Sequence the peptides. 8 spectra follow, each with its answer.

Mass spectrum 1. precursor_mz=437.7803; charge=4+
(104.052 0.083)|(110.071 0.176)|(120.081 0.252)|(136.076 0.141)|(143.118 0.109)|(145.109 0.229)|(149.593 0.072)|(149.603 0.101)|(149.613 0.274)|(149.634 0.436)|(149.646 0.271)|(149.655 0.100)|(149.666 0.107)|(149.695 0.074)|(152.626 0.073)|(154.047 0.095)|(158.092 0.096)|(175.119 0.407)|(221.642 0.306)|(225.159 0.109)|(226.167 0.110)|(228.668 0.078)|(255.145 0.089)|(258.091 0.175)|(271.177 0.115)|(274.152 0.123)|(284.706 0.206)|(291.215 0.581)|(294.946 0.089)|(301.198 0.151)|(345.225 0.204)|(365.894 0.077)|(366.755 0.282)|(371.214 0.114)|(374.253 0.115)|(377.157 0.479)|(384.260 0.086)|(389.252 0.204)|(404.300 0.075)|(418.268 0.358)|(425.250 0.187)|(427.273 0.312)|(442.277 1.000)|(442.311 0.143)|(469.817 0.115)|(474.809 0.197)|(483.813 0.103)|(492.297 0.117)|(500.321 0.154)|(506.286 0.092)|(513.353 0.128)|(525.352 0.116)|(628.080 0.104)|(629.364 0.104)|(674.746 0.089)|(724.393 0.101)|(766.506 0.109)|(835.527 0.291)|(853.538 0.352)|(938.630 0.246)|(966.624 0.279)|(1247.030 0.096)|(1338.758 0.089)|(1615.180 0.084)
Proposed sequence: [iTRAQ4plex]-RVPVLGSLLNLPGIR
Match confidence: 90%
Other candidates: none found
Theoretical neutral mass: 1747.0954 Da | Precursor mass error: -1.9 ppm | Explained intensity: 41% | Observed mass: 1747.092 Da
Fragment ions: whole tag 145.109, y1-NH3 158.092, y1 175.119, y4 2+ 221.642, y2-NH3 271.177, y3 345.225, b7-H2O 2+ 418.268, y4-NH3 425.250, b7 2+ 427.273, y4 442.277, b8-H2O 2+ 474.809, b8 2+ 483.813, b6 766.506, b7-H2O 835.527, b7 853.538, a8 938.630, b8 966.624

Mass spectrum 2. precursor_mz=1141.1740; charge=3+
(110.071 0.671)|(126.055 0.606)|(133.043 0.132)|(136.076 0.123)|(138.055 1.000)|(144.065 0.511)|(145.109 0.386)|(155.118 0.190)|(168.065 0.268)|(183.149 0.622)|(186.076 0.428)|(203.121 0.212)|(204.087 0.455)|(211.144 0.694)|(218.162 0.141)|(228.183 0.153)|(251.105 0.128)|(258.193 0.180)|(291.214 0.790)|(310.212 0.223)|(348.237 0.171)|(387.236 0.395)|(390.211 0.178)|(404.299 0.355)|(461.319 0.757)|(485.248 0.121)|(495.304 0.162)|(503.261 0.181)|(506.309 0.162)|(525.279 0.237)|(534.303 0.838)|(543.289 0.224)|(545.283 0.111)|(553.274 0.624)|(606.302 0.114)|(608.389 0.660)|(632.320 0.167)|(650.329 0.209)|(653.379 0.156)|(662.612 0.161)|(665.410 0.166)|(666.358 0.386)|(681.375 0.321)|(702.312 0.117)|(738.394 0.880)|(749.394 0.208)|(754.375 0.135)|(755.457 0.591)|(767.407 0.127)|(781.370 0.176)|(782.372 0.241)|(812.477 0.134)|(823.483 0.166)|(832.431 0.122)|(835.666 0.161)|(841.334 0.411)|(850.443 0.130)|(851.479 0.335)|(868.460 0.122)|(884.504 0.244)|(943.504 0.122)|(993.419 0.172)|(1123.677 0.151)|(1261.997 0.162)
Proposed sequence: [iTRAQ4plex]-TSGYLTTHTYC[Carbamidomethyl]C[Carbamidomethyl]SHGDFC[Carbamidomethyl]NDINLPIVMT
Match confidence: 90%
Other candidates: none found
Theoretical neutral mass: 3420.5005 Da | Precursor mass error: -0.1 ppm | Explained intensity: 20% | Observed mass: 3420.500 Da
Fragment ions: Imm-H 110.071, Imm-C(cam) 133.043, Imm-Y 136.076, whole tag 145.109, a1 218.162, y2 251.105, b3 390.211, b8 2+ 503.261, a4 525.279, b4 553.274, b5 666.358, b6-H2O 749.394, b6 767.407, b7-H2O 850.443, b7 868.460, b16 2+ 993.419

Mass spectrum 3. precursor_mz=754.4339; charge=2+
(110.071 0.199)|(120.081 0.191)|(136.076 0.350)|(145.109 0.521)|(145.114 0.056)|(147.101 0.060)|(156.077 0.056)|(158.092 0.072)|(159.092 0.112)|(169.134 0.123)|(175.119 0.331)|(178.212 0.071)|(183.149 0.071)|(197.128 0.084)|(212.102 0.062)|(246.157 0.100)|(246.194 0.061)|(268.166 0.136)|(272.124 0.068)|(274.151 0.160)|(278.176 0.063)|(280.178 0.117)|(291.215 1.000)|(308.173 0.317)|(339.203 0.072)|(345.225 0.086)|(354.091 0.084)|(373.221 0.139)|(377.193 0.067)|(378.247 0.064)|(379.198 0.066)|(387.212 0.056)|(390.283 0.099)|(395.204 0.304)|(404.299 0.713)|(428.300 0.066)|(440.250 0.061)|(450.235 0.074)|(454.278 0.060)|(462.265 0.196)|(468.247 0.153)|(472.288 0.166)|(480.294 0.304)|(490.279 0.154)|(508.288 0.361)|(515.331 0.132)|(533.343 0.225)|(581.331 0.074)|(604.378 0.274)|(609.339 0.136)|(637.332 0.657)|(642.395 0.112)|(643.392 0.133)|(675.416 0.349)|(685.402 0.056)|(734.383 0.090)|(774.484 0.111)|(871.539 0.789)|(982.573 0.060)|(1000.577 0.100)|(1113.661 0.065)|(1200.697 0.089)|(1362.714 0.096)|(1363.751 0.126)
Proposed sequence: [iTRAQ4plex]-YSLEPVAAELK[iTRAQ4plex]
Match confidence: 99%
Other candidates: none found
Theoretical neutral mass: 1506.8537 Da | Precursor mass error: -0.3 ppm | Explained intensity: 70% | Observed mass: 1506.853 Da
Fragment ions: Imm-Y 136.076, whole tag 145.109, int(PV-CO) 169.134, int(PV) 197.128, int(PVA) 268.166, int(AAE) 272.124, a1 280.178, y1 291.215, b1 308.173, int(PVAA) 339.203, b2-H2O 377.193, b2 395.204, y2 404.299, int(PVAAE) 468.247, a3 480.294, b3-H2O 490.279, b3 508.288, y3-H2O 515.331, y3 533.343, int(PVAAEL) 581.331, y4 604.378, a4 609.339, b4 637.332, y5 675.416, b5 734.383, y6 774.484, y7 871.539, y8-H2O 982.573, y8 1000.577, y9 1113.661, y10 1200.697

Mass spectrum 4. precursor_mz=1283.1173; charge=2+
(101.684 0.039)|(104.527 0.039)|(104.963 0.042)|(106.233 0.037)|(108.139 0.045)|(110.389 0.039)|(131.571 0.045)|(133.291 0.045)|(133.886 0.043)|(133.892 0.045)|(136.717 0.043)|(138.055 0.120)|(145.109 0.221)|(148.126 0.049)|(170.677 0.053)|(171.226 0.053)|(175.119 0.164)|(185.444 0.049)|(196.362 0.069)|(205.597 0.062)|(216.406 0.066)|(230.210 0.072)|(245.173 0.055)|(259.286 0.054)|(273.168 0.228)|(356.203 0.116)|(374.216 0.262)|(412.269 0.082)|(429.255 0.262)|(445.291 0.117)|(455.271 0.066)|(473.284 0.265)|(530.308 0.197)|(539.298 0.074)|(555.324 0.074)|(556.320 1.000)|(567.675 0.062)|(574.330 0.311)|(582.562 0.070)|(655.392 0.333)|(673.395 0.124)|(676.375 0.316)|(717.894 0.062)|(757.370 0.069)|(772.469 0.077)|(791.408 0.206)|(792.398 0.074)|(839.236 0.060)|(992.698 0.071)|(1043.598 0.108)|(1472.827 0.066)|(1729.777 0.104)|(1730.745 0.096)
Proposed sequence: [iTRAQ4plex]-QTVTVVPGGC[Carbamidomethyl]FFASDDSFAM[Oxidation]IR
Match confidence: 90%
Other candidates: none found
Theoretical neutral mass: 2564.2161 Da | Precursor mass error: +1.5 ppm | Explained intensity: 59% | Observed mass: 2564.220 Da
Fragment ions: whole tag 145.109, y1 175.119, a1 245.173, b1 273.168, b2-H2O 356.203, b2 374.216, a3 445.291, b3-H2O 455.271, b3 473.284, b4-H2O 556.320, b4 574.330, b5-H2O 655.392, b5 673.395, y6-CH4SO 676.375, b6 772.469, y7-CH4SO 791.408

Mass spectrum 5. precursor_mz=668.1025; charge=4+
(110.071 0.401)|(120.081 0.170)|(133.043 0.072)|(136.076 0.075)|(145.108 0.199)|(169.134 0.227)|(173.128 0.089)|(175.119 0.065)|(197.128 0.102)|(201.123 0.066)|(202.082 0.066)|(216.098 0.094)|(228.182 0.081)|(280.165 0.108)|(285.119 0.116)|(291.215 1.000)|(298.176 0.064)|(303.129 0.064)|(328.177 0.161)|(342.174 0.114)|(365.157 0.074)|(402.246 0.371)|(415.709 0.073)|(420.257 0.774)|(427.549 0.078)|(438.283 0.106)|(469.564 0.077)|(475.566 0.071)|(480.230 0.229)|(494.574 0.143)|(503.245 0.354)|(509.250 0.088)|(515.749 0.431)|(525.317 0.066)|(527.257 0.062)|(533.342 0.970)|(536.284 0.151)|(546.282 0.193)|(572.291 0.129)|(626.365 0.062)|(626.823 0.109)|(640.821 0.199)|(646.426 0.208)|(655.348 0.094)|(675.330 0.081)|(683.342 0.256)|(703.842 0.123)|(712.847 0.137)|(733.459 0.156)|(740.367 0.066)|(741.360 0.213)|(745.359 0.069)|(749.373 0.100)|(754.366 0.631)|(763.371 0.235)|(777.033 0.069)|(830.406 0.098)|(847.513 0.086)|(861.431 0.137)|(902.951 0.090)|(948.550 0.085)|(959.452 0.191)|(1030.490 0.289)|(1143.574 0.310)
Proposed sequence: [iTRAQ4plex]-LC[Carbamidomethyl]QHFEALHSGTPVTNSLLEK[iTRAQ4plex]
Match confidence: 99%
Other candidates: none found
Theoretical neutral mass: 2668.3887 Da | Precursor mass error: -2.9 ppm | Explained intensity: 82% | Observed mass: 2668.381 Da
Fragment ions: Imm-H 110.071, Imm-F 120.081, Imm-C(cam) 133.043, whole tag 145.108, int(PV-CO) 169.134, int(VT-CO) 173.128, int(PV) 197.128, int(VT) 201.123, int(NS) 202.082, int(TN) 216.098, int(TPV-H2O) 280.165, int(TNS-H2O) 285.119, y1 291.215, int(TPV) 298.176, int(TNS) 303.129, b4 2+ 342.174, y2-H2O 402.246, b5 2+ 415.709, y2 420.257, b9 3+ 427.549, b11 3+ 475.566, b6 2+ 480.230, b12 3+ 509.250, b7 2+ 515.749, y3 533.342, b3 546.282, b8 2+ 572.291, b9 2+ 640.821, y4 646.426, a4 655.348, b17 3+ 675.330, b4 683.342, b11-H2O 2+ 703.842, b11 2+ 712.847, y5 733.459, b12-H2O 2+ 754.366, b12 2+ 763.371, b5 830.406, b14 2+ 861.431, b15-H2O 2+ 902.951, y7 948.550, b6 959.452, b7 1030.490, b8 1143.574

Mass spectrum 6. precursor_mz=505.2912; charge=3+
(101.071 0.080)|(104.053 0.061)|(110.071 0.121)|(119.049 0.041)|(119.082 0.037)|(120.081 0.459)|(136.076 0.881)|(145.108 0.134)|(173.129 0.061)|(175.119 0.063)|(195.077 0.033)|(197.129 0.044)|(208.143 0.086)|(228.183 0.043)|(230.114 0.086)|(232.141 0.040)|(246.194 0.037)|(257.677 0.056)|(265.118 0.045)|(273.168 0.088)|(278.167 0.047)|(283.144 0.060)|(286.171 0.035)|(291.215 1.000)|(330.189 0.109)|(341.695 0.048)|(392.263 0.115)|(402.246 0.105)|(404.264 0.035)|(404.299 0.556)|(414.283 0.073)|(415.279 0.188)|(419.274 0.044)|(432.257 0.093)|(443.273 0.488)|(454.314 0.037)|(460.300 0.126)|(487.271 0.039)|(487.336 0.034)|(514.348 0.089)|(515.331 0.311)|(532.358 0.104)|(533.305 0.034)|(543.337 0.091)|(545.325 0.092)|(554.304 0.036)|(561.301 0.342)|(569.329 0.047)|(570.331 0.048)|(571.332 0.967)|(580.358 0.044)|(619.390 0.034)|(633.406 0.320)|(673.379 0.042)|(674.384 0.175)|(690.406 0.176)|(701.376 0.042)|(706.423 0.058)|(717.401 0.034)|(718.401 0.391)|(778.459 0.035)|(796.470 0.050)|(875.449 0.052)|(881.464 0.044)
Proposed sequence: [iTRAQ4plex]-QGIQFYTQLK[iTRAQ4plex]
Match confidence: 99%
Other candidates: none found
Theoretical neutral mass: 1512.8544 Da | Precursor mass error: -1.7 ppm | Explained intensity: 72% | Observed mass: 1512.852 Da
Fragment ions: Imm-Q 101.071, Imm-F 120.081, Imm-Y 136.076, whole tag 145.108, int(TQ) 230.114, int(YT) 265.118, b1 273.168, y1 291.215, b2 330.189, y2 404.299, a3 415.279, b3 443.273, y3-H2O 514.348, y3-NH3 515.331, y3 532.358, a4 543.337, b4-NH3 554.304, b4 571.332, y4 633.406, a5 690.406, b5-NH3 701.376, b5 718.401, y5-H2O 778.459, y5 796.470, b6 881.464

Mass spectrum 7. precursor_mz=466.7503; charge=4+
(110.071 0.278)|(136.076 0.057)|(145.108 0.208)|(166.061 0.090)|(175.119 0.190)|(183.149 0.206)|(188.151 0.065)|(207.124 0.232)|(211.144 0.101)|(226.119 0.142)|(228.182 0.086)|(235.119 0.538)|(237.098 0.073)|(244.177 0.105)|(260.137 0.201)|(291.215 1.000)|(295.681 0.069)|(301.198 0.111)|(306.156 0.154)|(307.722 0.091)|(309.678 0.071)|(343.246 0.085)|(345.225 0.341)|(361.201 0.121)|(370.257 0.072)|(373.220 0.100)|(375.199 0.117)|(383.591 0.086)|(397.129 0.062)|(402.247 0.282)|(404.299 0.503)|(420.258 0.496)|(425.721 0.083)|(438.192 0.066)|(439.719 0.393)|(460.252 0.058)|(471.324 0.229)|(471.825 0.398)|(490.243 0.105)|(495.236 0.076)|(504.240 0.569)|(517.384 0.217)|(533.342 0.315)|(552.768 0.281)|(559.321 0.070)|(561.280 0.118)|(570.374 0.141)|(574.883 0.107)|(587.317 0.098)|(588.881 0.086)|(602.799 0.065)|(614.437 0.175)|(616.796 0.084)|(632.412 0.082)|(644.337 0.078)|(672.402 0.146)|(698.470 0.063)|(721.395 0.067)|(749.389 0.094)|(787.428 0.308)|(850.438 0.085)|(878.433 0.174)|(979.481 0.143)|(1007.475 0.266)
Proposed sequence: [iTRAQ4plex]-RYGPMEEPQVIEK[iTRAQ4plex]
Match confidence: 99%
Other candidates: none found
Theoretical neutral mass: 1862.9804 Da | Precursor mass error: -4.5 ppm | Explained intensity: 42% | Observed mass: 1862.972 Da
Fragment ions: Imm-Y 136.076, whole tag 145.108, y1 291.215, b4 2+ 309.678, b5 2+ 375.199, y2-H2O 402.247, y2 420.258, b6 2+ 439.719, b7-H2O 2+ 495.236, b7 2+ 504.240, y3 533.342, b8 2+ 552.768, b9 2+ 616.796, y4 632.412, a5 721.395, b5 749.389, a6 850.438, b6 878.433, a7 979.481, b7 1007.475

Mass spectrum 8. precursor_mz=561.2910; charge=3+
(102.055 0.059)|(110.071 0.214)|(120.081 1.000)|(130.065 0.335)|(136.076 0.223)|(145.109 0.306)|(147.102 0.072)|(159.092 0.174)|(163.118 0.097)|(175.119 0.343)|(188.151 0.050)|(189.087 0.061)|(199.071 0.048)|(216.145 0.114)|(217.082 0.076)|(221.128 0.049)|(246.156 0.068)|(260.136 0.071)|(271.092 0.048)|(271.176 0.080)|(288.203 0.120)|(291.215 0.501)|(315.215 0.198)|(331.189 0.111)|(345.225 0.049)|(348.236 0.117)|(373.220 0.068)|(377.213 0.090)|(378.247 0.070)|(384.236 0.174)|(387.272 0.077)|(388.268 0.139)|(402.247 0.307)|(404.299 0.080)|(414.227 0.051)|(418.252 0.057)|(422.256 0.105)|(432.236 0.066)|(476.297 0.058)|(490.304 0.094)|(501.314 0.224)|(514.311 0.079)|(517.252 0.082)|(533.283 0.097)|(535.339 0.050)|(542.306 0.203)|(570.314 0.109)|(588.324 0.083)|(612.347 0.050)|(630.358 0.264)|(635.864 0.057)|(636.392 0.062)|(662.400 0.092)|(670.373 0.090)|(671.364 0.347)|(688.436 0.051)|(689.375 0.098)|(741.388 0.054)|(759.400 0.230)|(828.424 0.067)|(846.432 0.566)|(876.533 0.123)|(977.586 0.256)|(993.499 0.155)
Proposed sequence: [iTRAQ4plex]-AVSWTFSEENVIR
Match confidence: 99%
Other candidates: none found
Theoretical neutral mass: 1680.8593 Da | Precursor mass error: -4.8 ppm | Explained intensity: 57% | Observed mass: 1680.851 Da
Fragment ions: Imm-E 102.055, Imm-F 120.081, whole tag 145.109, Imm-W 159.092, y1 175.119, a1 188.151, int(SE-CO) 189.087, int(SE-H2O) 199.071, b1 216.145, int(SE) 217.082, y2-NH3 271.176, y2 288.203, b2 315.215, b3-H2O 384.236, y3 387.272, b3 402.247, y4 501.314, b4-H2O 570.314, b4 588.324, y5-H2O 612.347, y5 630.358, b5-H2O 671.364, b5 689.375, y6-H2O 741.388, y6 759.400, y7-H2O 828.424, y7 846.432, y8 993.499

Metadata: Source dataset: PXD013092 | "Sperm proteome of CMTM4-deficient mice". Material from Mus musculus was analysed. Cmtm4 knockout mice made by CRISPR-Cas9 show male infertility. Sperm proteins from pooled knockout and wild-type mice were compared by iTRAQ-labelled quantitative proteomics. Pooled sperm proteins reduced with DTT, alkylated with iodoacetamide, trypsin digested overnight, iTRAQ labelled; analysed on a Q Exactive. Recorded for this sample: material: sperm; itraq mix: Cmtm4 knockout and wild type. Digestion was done with trypsin. Instrument for these spectra: Q Exactive.